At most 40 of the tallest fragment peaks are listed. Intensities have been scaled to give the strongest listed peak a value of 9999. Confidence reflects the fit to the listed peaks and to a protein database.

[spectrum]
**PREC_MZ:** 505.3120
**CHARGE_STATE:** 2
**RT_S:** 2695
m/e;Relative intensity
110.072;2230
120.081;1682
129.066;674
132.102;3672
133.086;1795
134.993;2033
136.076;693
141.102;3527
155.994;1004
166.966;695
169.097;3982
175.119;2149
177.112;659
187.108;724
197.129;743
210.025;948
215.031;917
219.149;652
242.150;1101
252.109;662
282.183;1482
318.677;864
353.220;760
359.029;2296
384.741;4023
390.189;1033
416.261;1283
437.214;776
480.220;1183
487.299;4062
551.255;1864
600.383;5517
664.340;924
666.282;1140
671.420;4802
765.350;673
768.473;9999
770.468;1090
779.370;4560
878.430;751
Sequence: GALPALALQR [0.99]
Formula: C45H80N14O12; Mass error: +1.4 ppm; Share of listed intensity explained: 54%; Protein match: Sal-like protein 4 (Sall4, Q8BX22); Protein positions: 743-752; Species: Mus musculus; Precursor neutral mass: 1008.609 Da
Identified fragments:
* 175.119 = y1 +R
* 416.261 = y3 +LQ
* 487.299 = y4 +A
* 600.383 = y5 +L
* 671.420 = y6 +A
* 768.473 = y7 +P
* 384.741 = y7(2+)
* 129.066 = b2 +GA
* 242.150 = b3 +L
* 141.102 = int(PA-CO)
* 169.097 = int(PA)
* 282.183 = int(ALP)
* 353.220 = int(ALPA)

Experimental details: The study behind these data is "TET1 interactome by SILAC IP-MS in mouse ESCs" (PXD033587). The sample was obtained from Mus musculus. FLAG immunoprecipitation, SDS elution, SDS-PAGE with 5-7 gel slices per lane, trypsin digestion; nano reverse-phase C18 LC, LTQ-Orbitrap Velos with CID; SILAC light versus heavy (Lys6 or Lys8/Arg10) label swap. Experimental condition: material: embryonic stem cells; silac mix: Tet1 FLAG IP (light) vs empty vector IP (heavy). Protease for the digest: trypsin. MS/MS on LTQ Orbitrap Velos, fragmentation by HCD.